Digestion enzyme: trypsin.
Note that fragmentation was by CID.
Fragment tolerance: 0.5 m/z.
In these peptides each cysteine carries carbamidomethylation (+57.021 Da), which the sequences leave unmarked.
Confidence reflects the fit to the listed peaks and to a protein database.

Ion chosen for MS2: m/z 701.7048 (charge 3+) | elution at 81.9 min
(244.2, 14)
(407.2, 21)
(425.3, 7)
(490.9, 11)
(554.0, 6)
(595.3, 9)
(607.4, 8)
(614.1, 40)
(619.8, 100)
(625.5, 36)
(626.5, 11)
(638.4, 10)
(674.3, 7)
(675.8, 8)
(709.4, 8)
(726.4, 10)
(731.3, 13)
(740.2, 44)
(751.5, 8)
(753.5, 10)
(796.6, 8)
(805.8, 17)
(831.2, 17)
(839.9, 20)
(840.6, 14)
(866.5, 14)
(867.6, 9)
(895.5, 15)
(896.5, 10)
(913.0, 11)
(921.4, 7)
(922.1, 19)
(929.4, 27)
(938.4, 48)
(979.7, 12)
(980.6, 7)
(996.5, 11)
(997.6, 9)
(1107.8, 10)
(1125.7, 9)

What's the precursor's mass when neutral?
First m/z − 1.00728, then × 3: 2102.093 Da.

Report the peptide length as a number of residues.
Residues: 18.

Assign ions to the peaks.
244.2 y2 | 407.2 y3 | 425.3 b4 | 554.0 y9-H2O^2 | 595.3 y5 | 607.4 b6-H2O | 619.8 y10^2 | 625.5 b6 | 626.5 b6 M+1 | 675.8 y11^2 | 709.4 y6 | 740.2 y12^2 | 753.5 b7 | 796.6 y13^2 or b14-H2O^2 | 805.8 b14^2 | 831.2 y14-H2O^2 | 839.9 y14^2 or b15-H2O^2 | 866.5 b8 | 867.6 b8 M+1 | 895.5 y7 | 896.5 y7 M+1 | 921.4 b16-H2O^2 | 938.4 y16^2 | 979.7 b9 | 980.6 b9 M+1 | 996.5 y8 | 1107.8 b10

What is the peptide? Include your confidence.
LDPVSLQILQTWNTSYPK
Probability correct: 99%